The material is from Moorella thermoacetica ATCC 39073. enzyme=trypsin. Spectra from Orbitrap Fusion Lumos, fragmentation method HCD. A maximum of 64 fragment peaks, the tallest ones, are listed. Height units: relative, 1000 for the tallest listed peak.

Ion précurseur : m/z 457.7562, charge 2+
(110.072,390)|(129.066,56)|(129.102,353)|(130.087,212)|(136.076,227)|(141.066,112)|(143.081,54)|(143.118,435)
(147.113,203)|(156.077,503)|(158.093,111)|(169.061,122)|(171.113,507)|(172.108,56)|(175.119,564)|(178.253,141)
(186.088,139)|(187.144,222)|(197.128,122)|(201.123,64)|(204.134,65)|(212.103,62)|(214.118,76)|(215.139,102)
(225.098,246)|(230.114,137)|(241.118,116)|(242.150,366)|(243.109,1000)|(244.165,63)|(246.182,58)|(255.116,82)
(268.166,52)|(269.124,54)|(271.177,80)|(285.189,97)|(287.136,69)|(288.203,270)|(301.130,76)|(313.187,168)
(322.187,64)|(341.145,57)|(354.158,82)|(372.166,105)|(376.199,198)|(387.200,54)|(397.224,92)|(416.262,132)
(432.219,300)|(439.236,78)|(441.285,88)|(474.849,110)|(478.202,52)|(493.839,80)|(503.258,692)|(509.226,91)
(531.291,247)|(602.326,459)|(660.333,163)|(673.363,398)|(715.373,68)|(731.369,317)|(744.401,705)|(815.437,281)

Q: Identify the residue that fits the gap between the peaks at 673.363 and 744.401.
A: Difference 71.038, in line with alanine (A) (residue mass 71.037).

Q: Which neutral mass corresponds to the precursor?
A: The expression (m/z − 1.00728) × 2 evaluates to 913.498 Da.

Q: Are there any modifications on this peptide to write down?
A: None.

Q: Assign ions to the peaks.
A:
ion	m/z
y(1)+	175.119
y(4)+	432.219
y(5)+	503.258
y(6)+	602.326
y(7)+	673.363
y(8)+	744.401
y(9)+	815.437
b(2)+	171.113
b(3)+	242.150
b(4)+	313.187
y(1)-NH3+	158.093
y(2)-NH3+	287.136
a(2)+	143.118
int. AAA	214.118

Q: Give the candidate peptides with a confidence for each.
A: VAAAVAGAER
Reliability: 0.99
Runners-up: n/a
Probably mixed in: ANAEDLQR/2 at m/z 458.73, with b(2)+ 186.088, y(3)+ 416.262, y(4)+ 531.291, y(5)+ 660.333, y(6)+ 731.369